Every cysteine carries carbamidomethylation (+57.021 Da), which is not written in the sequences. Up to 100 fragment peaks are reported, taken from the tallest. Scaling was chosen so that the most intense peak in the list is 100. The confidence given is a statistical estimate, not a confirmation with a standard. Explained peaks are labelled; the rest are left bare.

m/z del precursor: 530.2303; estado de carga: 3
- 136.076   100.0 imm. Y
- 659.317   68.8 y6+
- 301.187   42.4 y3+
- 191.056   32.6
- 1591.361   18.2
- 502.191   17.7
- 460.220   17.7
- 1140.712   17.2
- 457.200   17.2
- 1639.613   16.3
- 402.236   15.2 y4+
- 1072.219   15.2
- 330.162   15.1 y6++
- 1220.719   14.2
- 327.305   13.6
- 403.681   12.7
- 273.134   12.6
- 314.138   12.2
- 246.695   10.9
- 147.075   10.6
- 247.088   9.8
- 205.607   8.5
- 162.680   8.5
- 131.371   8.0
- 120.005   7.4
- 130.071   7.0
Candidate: YCSPSTAYPCTPGK, probability 60%; alternatively something unlisted, probability 40%
Observed mass: 1587.669 Da

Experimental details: Digestion protease: trypsin. The spectra come from Q Exactive, and fragmentation was by HCD.